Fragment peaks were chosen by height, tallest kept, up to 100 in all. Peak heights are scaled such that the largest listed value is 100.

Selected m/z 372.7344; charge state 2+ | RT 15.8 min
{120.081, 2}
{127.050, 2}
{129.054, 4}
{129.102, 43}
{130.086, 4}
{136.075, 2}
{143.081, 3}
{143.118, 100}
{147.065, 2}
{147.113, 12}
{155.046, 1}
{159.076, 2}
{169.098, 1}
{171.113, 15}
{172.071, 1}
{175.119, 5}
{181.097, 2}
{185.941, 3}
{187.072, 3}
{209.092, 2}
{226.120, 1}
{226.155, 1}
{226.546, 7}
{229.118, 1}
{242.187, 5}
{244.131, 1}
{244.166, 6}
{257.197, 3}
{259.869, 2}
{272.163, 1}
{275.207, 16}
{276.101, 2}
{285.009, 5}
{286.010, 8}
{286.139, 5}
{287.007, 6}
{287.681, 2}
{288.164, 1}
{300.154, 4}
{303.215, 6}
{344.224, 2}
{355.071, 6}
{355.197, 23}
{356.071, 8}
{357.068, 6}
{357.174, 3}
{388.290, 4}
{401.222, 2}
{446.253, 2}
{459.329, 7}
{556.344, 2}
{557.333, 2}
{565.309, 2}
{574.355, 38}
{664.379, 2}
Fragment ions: 143.12 -> a2, 129.10 -> y1-H2O, 574.36 -> y5, 275.21 -> y2, 171.11 -> b2, 147.11 -> y1, 459.33 -> y4, 242.19 -> int(IK), 286.14 -> b3, 388.29 -> y3, 130.09 -> y1-NH3, 300.15 -> int(IDA), 257.20 -> y2-H2O, 357.17 -> b4, 187.07 -> int(DA), 287.68 -> y5(2+), 344.22 -> y6(2+), 557.33 -> y5-NH3, 556.34 -> y5-H2O, 159.08 -> int(DA-CO), 229.12 -> int(ID)
Proposed sequence: GIDAIKK (confidence 99%)
Modifications: none; Molecular formula: C33H61N9O10; Calculated mass: 743.4541 Da; Precursor error: +0.1 ppm; Backbone bonds with an ion: 6 of 6; Species: Fervidobacterium pennivorans; Observed mass: 743.454 Da

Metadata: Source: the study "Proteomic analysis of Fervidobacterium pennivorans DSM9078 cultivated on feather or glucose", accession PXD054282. The sample was obtained from Fervidobacterium pennivorans DSM 9078. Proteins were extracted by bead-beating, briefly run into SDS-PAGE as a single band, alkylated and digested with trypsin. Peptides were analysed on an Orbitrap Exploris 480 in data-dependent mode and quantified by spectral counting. Protease: trypsin. Data were collected on Orbitrap Exploris 480.